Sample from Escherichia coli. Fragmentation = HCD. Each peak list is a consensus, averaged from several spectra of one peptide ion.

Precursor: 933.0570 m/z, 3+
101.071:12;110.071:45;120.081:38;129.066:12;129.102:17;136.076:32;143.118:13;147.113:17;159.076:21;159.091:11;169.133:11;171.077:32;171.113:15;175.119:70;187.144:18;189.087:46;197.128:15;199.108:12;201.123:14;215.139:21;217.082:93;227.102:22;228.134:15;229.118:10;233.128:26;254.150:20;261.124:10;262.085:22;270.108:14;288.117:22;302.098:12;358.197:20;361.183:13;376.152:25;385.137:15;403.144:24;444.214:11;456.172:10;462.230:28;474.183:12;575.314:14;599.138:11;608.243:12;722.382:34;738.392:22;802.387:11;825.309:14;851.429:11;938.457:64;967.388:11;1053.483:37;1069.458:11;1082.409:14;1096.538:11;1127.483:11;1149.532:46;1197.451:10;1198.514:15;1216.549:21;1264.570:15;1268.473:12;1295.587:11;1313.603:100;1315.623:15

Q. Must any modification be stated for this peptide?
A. Yes. Modification list: carbamidomethylation on C13 and methylthio (MMTS) blocking on D14.

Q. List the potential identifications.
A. TDADAADLITSDC[+57.0215]D[+45.9877]PHDSEFITGER
Probability: 0.99

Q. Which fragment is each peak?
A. y1 175.119, y3 361.183, y4 462.230, y5 575.314, y6 722.382, y7 851.429, y8 938.457, y9 1053.483, y18^2+ 1069.458, b2 217.082, b3 288.117, b4 403.144, b5 474.183, y4-H2O 444.214, b3-H2O 270.108, b4-H2O 385.137, b5-H2O 456.172, a2 189.087, int(TG) 159.076, int(IT-CO) 187.144, int(IT-H2O) 197.128, int(DL-CO) 201.123, int(IT) 215.139, int(DL) 229.118, int(DAD) 302.098, immonium H 110.071, immonium F 120.081

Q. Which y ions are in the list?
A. y1, y3, y4, y5, y6, y7, y8, y9 and y18.

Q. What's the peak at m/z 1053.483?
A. m/z: 1053.483 | Ion: y9 | Description: the last 9 residues (DSEFITGER), charge 1+